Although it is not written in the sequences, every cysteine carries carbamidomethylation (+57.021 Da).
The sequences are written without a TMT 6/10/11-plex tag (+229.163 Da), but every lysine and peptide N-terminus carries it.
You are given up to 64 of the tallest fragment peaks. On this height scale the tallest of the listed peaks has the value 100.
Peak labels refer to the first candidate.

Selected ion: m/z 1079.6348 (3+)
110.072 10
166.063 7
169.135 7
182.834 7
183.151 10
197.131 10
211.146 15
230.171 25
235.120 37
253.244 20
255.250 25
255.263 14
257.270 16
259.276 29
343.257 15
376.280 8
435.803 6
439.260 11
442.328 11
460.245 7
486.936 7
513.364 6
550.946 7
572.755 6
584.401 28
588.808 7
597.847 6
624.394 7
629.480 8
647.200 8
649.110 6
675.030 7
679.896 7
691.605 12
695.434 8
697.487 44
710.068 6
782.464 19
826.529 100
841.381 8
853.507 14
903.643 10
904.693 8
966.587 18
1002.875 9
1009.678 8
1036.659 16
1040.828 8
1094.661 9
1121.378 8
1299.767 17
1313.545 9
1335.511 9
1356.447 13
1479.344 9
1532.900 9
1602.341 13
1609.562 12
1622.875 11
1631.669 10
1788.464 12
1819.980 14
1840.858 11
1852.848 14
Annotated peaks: 376.280 is y1+ +K, 624.394 is y3+ +TF, 695.434 is y4+ +A, 782.464 is y5+ +S, 853.507 is y6+ +A, 966.587 is y7+ +L, 1299.767 is y10+ +PHV, 343.257 is b1+ +I, 442.328 is b2+ +V, 513.364 is b3+ +A, 584.401 is b4+ +A, 697.487 is b5+ +I, 826.529 is b6+ +E, 1036.659 is b8+ +PL, 439.260 is internal PLLD, 110.072 is immonium H, 230.171 is whole tag
Proposed sequence: IVAAIEPLLDSNPVYLPHVLASATFK [99%]
Modifications: only the fixed ones; Formula: C147[13C]8H248N32[15N]2O40; Calculated monoisotopic mass: 3235.8626 Da; Mass error: +6.2 ppm; Share of listed intensity explained: 41%; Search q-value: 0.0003; Source protein: Pyridine nucleotide-disulfide oxidoreductase domain-containing protein 2 (MGAL_10B050469, A0A8B6HIQ6); Protein positions: 173-198

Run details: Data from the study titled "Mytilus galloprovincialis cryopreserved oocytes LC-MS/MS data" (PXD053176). Taxon: Mytilus galloprovincialis. Conditions of this sample: material: oocytes; multiplexed conditions: seawater control, DMSO 1.5 M, ethylene glycol 1.5 M, each cryoprotectant with flash freezing or monitored slow freezing; fraction: 8. Proteins were proteolysed with trypsin. These spectra were measured on LTQ Orbitrap Elite.